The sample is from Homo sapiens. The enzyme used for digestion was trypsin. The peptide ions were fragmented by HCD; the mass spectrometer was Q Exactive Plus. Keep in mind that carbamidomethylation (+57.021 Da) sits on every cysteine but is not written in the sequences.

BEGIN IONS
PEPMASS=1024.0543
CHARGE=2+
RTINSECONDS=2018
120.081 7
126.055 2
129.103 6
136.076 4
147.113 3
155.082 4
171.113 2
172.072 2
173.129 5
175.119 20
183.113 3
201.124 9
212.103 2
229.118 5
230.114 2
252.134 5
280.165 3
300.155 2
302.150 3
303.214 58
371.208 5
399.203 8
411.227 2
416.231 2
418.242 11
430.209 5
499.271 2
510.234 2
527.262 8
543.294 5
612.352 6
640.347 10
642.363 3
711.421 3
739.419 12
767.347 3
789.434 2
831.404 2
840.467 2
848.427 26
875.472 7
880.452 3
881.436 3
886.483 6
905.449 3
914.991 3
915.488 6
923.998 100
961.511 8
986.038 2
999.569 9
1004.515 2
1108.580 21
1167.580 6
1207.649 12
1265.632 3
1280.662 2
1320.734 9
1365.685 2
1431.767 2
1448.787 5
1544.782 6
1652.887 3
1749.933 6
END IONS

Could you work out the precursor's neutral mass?
2046.094 Da, calculated as (m/z − 1.00728) × 2.

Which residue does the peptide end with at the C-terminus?
R = arginine.

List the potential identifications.
1) VTPPGFQLVFLPFADDKR	99%

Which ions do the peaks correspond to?
120.08: immonium F | 155.08: int. PG | 173.13: a2 | 175.12: y1 | 183.11: b2-H2O | 201.12: b2 | 252.13: int. PPG | 280.17: b3-H2O | 302.15: int. PGF | 303.21: y2 | 399.20: int. PPGF | 418.24: y3 | 430.21: int. PGFQ | 527.26: int. PPGFQ | 543.29: int. PGFQL | 640.35: int. PPGFQL | 642.36: int. PGFQLV | 789.43: y13-H2O^2 | 831.40: y7-NH3 | 840.47: b8 | 848.43: y7 | 875.47: y15^2 | 914.99: y16-H2O^2 | 915.49: y16-NH3^2 | 924.00: y16^2 | 961.51: y8 | 1108.58: y9 | 1207.65: y10 | 1320.73: y11 | 1431.77: y12-NH3 | 1448.79: y12 | 1652.89: y14 | 1749.93: y15

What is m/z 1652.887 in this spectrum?
The peak at m/z 1652.887 is y14: the last 14 residues (GFQLVFLPFADDKR), charge 1+.